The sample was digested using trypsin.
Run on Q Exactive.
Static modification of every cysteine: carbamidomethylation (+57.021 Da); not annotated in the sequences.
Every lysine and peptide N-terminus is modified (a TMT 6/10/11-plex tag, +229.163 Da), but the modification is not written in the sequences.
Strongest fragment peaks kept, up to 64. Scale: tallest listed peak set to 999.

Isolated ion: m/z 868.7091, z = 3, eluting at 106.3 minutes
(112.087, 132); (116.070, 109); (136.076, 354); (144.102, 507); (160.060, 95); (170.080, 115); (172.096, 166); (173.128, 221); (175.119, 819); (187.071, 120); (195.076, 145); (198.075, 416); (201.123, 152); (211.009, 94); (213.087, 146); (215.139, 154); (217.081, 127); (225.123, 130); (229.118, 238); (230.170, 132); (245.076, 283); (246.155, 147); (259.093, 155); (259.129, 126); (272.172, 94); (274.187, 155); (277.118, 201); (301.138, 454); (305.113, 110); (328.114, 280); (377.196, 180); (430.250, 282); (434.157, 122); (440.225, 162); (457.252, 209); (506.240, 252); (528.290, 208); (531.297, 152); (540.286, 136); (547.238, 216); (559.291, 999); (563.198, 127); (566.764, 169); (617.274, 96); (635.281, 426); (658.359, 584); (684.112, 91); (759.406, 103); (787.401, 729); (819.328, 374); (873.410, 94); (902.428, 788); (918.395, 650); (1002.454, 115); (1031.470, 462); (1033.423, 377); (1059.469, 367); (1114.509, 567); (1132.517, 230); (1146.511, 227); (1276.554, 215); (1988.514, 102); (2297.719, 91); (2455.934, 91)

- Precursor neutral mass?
  Taking the proton mass 1.00728 off the m/z and then multiplying by 3 gives 2603.105 Da.

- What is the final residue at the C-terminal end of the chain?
  Arginine, R.

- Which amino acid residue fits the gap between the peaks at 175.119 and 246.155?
  The two peaks differ by 71.036; this matches alanine (A), residue mass 71.037.

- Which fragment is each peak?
  175.119: y1 +R
246.155: y2 +A
377.196: y3 +M
506.240: y4 +E
635.281: y5 +E
430.250: b2 +AE
559.291: b3 +E
658.359: b4 +V
787.401: b5 +E
902.428: b6 +D
1031.470: b7 +E
1132.517: b8 +T
617.274: y5-H2O
819.328: y7-H3PO4
918.395: y8-H3PO4
1033.423: y9-H3PO4
1146.511: y10-H3PO4
1114.509: b8-H2O
531.297: a3
759.406: a5
173.128: internal TV-CO
201.123: internal TV
217.081: internal ED-CO
229.118: internal EV
245.076: internal ED
259.093: internal EE
112.087: imm(R-NH3)
230.170: tag ion

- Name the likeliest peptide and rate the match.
  AEEVEDETVELDVS[Phospho]DEEMAR
Reliability: confident, 99%

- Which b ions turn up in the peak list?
  b2, b3, b4, b5, b6, b7 and b8.

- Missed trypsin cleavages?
  No.

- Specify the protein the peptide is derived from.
  M-phase phosphoprotein 6 (MPHOSPH6, Q99547), residues 97 to 116.